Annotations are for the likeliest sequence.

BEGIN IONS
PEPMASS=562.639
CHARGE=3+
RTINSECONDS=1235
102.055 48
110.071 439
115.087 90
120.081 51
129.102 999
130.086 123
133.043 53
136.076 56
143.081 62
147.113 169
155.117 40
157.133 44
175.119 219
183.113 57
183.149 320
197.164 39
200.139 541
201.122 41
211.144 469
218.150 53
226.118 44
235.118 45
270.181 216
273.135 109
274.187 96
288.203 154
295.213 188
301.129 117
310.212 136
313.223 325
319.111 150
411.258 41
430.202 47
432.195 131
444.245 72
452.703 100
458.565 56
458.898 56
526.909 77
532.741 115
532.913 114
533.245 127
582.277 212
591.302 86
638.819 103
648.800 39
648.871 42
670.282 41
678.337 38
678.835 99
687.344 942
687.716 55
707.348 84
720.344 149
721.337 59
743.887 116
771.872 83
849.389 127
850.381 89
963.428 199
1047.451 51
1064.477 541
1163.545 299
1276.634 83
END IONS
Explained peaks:
mz,ion
175.12,y1+ +R
591.30,y4+ +C(+57.02)QK
720.34,y5+ +E
849.39,y6+ +E
963.43,y7+ +N
1064.48,y8+ +T
532.74,y8++
1163.55,y9+ +V
582.28,y9++
1276.63,y10+ +L
638.82,y10++
687.34,y11++ +P
458.57,y11+++
743.89,y12++ +I
200.14,b2+ +AK
313.22,b3+ +I
1047.45,y8-NH3+
678.34,y11-H2O++
678.84,y11-NH3++
183.11,b2-NH3+
295.21,b3-H2O+
183.15,int IP-CO
201.12,int VT
211.14,int IP
310.21,int PLV
411.26,int PLVT
102.06,imm(E)
133.04,imm(C(cam))
458.90,y11+++ M+1
533.25,y8++ M+1
Match: AKIPLVTNEEC(+57.02)QKR
ID confidence: almost certain
Modifications: carbamidomethylation on C11
Chemical formula: C71H124N22O23S
Matched intensity: 59%
Backbone bonds with an ion: 10 of 13
Protein match: Coagulation factor XI (F11, P03951)
Protein positions: 535-548
Taxon: Homo sapiens
Observed mass: 1684.895 Da

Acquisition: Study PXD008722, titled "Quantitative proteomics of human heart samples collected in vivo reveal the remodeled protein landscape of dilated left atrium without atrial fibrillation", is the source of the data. The sample was obtained from Homo sapiens. Conditions of this sample: material: right atrium biopsy; clinical group: mitral valve regurgitation; fraction: 2. The peptides come from proteins digested with trypsin. Instrument = Q Exactive; fragmentation = HCD.